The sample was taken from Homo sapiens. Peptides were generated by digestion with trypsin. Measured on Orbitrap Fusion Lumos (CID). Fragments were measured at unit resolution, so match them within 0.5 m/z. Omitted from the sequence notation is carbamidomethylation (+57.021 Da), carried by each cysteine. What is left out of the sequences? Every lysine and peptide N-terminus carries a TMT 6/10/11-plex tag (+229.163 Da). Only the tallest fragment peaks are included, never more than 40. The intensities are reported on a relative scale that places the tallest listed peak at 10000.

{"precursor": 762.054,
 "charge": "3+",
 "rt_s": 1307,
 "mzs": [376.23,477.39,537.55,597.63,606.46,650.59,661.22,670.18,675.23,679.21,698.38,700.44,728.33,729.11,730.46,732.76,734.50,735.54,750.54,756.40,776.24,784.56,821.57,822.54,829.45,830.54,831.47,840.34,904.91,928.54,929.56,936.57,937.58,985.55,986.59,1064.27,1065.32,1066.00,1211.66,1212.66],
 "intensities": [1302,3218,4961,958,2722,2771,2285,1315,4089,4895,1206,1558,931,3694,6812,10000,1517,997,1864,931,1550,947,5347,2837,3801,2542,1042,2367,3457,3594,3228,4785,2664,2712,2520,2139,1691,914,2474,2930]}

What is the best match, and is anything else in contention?
VQNEEVGPEHDSQETK
P(correct): 0.99

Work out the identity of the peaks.
  376.23 y1
  477.39 y2
  537.55 y7++
  606.46 y3
  650.59 y9++
  675.23 b10++
  679.21 y10++
  700.44 b4
  728.33 y11++
  732.76 b11++
  734.50 y4
  756.40 p-H2O+++
  776.24 b12++
  821.57 y5
  822.54 y5 13C
  829.45 b5
  830.54 b5 13C
  840.34 b13++
  904.91 b14++
  928.54 b6
  936.57 y6
  937.58 y6 13C
  985.55 b7
  1211.66 b9

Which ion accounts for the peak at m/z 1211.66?
Assignment for m/z 1211.66: b9, i.e. the first 9 residues (VQNEEVGPE), charge 1+.

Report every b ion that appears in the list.
b4, b5, b6, b7, b9, b10, b11, b12, b13 and b14.

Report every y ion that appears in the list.
y1, y2, y3, y4, y5, y6, y7, y9, y10 and y11.

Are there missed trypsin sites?
None present.